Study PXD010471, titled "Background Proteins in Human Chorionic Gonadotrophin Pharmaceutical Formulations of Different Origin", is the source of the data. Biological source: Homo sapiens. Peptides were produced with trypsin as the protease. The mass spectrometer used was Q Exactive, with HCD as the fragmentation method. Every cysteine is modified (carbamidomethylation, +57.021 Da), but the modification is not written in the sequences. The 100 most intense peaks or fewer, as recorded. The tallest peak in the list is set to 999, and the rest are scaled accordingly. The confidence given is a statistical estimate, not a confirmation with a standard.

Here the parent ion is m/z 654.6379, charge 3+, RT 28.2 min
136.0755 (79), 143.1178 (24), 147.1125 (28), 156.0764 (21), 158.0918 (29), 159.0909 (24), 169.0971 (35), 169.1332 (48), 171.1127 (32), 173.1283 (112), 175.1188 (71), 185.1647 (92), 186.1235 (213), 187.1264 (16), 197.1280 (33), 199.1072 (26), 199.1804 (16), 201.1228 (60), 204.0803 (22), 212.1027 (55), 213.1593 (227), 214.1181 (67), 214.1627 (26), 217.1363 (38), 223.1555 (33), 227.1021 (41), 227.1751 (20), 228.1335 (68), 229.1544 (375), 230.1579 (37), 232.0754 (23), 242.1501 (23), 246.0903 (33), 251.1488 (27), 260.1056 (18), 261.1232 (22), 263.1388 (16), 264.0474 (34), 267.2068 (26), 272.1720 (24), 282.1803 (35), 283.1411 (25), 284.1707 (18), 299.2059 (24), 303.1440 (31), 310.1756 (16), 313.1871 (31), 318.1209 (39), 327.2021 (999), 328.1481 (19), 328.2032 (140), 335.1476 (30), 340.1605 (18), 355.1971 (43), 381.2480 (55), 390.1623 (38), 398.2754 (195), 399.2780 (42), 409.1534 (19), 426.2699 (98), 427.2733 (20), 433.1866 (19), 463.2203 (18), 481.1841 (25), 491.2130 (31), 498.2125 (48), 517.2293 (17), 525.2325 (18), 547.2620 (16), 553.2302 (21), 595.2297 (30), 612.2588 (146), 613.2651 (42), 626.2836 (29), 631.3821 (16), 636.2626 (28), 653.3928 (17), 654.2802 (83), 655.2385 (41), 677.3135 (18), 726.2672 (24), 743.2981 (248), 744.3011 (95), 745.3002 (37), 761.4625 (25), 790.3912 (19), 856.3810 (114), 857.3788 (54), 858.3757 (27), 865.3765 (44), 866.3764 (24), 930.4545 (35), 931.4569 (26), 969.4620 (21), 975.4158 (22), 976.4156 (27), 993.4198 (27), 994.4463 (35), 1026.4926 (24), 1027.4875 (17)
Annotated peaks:
  136.0755 imm(Y)
  158.0918 y1-NH3+
  171.1127 a2+
  175.1188 y1+
  199.1072 b2+
  242.1501 internal AGL
  283.1411 internal PNA
  318.1209 y2-NH3+
  328.1481 b3+
  335.1476 y2+
  340.1605 internal PNAG
  390.1623 internal PEY
  409.1534 internal MNY
  463.2203 a4+
  481.1841 y3-NH3+
  491.2130 b4+
  498.2125 y3+
  553.2302 internal PEYY
  595.2297 y4-NH3+
  612.2588 y4+
  613.2651 y4+ iso1
  636.2626 b5-H2O+
  726.2672 y5-NH3+
  743.2981 y5+
  744.3011 y5+ iso1
  745.3002 y5+ iso2
  856.3810 y6+
  857.3788 y6+ iso1
  858.3757 y6+ iso2
  865.3765 b7+
  866.3764 b7+ iso1
  969.4620 y7+
  975.4158 b9-H2O+
  976.4156 b9-NH3+
  993.4198 b9+
  1026.4926 y8+
  1027.4875 y8+ iso1
Candidate peptides:
  TPEYYPNAGLIMNYCR (99%)
Molecular formula: C87H128N22O26S2
Mass error: +5.5 ppm
Matched intensity: 29%
Protein's organism: Homo sapiens
Observed mass: 1960.892 Da
Order not fixed by the main ion series: T1-P2, Y5-N7